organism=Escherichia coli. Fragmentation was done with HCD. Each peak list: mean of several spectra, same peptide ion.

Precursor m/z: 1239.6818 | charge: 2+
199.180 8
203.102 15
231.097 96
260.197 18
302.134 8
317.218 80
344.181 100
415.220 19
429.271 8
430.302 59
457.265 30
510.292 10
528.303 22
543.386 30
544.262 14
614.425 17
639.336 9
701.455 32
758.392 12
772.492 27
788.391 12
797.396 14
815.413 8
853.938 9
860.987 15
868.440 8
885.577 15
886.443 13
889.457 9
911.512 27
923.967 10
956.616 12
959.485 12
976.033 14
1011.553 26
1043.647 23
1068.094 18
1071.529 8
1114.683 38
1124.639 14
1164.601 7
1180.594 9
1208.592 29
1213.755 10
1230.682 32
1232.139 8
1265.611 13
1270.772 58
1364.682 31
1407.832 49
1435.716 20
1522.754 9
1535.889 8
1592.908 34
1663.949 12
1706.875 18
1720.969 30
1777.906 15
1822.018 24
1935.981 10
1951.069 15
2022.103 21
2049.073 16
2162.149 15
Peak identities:
260.197  y2
317.218  y3
430.302  y4
543.386  y5
614.425  y6
701.455  y7
772.492  y8
885.577  y9
956.616  y10
1043.647  y11
1114.683  y12
1213.755  y13
1270.772  y14
1407.832  y15
1535.889  y16
1592.908  y17
1663.949  y18
1720.969  y19
860.987  y19^2+
1822.018  y20
911.512  y20^2+
1951.069  y21
976.033  y21^2+
2022.103  y22
1011.553  y22^2+
1068.094  y23^2+
1124.639  y24^2+
231.097  b2
344.181  b3
457.265  b4
528.303  b5
758.392  b7
815.413  b8
886.443  b9
1071.529  b11
1208.592  b12
1265.611  b13
1364.682  b14
1435.716  b15
1522.754  b16
797.396  b17^2+
1706.875  b18
853.938  b18^2+
1777.906  b19
889.457  b19^2+
1935.981  b21
2049.073  b22
2162.149  b23
510.292  b5-H2O
639.336  b6-H2O
868.440  b9-H2O
788.391  b17-H2O^2+
923.967  b20-H2O^2+
959.485  b21-H2O^2+
203.102  a2
429.271  a4
1180.594  a12
1230.682  p-H2O^2+
302.134  int(AET)
415.220  int(IAET)
What it could be:
1. TEIIAETGAGQHGVASALASALLGLK - secure
PTMs: none; Formula: C108H184N30O36; Monoisotopic mass: 2477.3490 Da; Share of listed intensity explained: 97%; Cleavages seen: 23 of 25; Protein: Tryptophan synthase beta chain (trpB, P0A879)